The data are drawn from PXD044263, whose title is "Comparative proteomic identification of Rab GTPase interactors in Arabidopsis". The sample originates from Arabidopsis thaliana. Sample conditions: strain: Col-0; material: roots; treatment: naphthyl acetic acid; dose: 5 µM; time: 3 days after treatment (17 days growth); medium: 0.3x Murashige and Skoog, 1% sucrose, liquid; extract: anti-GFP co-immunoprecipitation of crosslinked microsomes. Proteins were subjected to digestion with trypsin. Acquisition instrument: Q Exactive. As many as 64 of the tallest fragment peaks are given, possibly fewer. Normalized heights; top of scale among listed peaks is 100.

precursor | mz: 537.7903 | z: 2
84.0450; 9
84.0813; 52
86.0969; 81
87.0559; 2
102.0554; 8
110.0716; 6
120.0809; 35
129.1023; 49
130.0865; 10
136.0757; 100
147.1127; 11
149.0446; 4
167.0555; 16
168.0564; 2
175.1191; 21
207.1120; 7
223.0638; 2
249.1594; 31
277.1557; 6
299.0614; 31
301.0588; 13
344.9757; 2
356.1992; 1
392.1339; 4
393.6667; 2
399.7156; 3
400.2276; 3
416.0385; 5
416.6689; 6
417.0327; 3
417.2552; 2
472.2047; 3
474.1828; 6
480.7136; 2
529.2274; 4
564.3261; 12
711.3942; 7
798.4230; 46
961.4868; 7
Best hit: LYSFFNKR
Assignment confidence: 99%
Competing matches: -
Chemical formula: C52H75N13O12
Theoretical neutral mass: 1073.5658 Da
Explained intensity: 67%
Observed mass: 1073.566 Da
Residues whose order the peaks leave open: N6-K7
Fragment ions:
- 136.08: imm Y
- 86.10: imm L/I
- 84.08: imm K-NH3
- 798.42: y(6)
- 120.08: imm F
- 249.16: a(2)
- 175.12: y(1)
- 564.33: y(4)
- 711.39: y(5)
- 961.49: y(7)
- 277.16: b(2)
- 400.23: y(3)-NH3
- 399.72: y(6) 2+
- 87.06: imm N
- 417.26: y(3)
- 356.20: y(5) 2+